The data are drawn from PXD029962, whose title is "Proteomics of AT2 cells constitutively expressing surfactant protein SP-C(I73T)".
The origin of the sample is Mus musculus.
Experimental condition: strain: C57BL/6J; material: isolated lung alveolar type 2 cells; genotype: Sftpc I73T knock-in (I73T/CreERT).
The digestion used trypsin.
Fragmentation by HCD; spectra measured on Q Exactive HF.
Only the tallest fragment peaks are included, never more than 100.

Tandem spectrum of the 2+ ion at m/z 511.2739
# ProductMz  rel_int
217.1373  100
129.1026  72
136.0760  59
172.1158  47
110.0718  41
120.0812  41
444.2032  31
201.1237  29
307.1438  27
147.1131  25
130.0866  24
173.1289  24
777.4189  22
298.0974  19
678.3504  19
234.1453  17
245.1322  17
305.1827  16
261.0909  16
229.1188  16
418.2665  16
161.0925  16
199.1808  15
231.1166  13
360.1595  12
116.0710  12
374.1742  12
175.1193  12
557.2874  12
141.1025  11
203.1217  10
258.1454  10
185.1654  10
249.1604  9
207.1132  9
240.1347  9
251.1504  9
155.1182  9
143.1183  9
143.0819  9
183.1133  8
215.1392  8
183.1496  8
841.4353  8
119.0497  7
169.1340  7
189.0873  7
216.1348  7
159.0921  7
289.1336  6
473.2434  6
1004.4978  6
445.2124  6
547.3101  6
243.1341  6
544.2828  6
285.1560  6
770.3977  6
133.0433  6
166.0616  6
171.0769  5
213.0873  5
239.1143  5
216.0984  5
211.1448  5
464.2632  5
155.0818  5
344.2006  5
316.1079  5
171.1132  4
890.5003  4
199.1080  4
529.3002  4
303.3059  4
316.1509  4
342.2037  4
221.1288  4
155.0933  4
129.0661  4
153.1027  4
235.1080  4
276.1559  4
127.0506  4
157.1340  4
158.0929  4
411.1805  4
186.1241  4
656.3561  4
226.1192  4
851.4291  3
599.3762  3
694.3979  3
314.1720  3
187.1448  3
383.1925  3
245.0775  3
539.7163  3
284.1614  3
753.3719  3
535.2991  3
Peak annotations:
ion	m/z
y1-H2O	129.1026
y1-NH3	130.0866
y1	147.1131
y4-NH3(2+)	201.1237
y2-H2O	216.1348
a2	217.1373
y2	234.1453
b2	245.1322
y3	305.1827
internal ELA	314.1720
b3	344.2006
internal VME	360.1595
internal MEL	374.1742
y4	418.2665
internal MELA	445.2124
internal LVME	473.2434
y5-H2O	529.3002
y5	547.3101
y6	678.3504
b7-H2O	770.3977
y7	777.4189
y8	890.5003
Possible identities:
#1 MLVMELASK (prob. 99%)
Modified residues: none
Formula: C44H80N10O13S2
Calculated monoisotopic mass: 1020.5348 Da
Backbone bonds with an ion: 8 of 8
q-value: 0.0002
Source protein: Leucine-rich repeat serine/threonine-protein kinase 2 (Lrrk2, Q5S006)
Position in protein: 1944-1952
Further peaks fit a co-eluting peptide: TSLDLYANVIHC[+57.0215]K (3+), giving b2 189.0873, y2 307.1438, y3 444.2032, y4 557.2874, y5 656.3561, y7 841.4353, y8 1004.4978